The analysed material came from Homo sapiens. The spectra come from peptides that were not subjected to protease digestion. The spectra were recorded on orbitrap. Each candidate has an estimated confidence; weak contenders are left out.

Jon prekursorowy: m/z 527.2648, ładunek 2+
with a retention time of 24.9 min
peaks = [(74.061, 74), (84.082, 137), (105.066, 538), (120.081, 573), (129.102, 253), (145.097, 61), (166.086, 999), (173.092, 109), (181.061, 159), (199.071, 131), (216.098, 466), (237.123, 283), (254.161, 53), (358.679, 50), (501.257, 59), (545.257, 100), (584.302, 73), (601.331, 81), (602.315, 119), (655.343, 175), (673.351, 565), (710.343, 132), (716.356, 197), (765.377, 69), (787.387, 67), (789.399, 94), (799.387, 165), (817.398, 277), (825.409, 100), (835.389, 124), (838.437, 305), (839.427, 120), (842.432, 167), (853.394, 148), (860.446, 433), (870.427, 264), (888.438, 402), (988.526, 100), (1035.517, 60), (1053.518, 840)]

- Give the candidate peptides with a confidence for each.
  SQKKEDTAF (almost certain, 99%)

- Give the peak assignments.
  imm T 74.061, imm K-NH3 84.082, imm F 120.081, internal TA-CO 145.097, y1 166.086, internal TA 173.092, b2-NH3 199.071, b2 216.098, y2 237.123, b6²⁺ 358.679, b5-NH3 584.302, b5 601.331, y6 710.343, b6 716.356, b7-H2O 799.387, b7 817.398, y7 838.437, a8 860.446, b8-H2O 870.427, b8 888.438, precursor 1053.518

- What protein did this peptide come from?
  Zinc finger CCCH domain-containing protein 13 (ZC3H13, Q5T200), residues 1056 to 1064.

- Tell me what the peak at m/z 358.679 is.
  m/z 358.679: b6²⁺, the first 6 residues (SQKKED), charge 2+.

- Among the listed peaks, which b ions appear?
  b2, b5, b6, b7 and b8.

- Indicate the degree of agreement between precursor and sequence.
  The theoretical m/z is 527.2642, which gives an error of +1.1 ppm.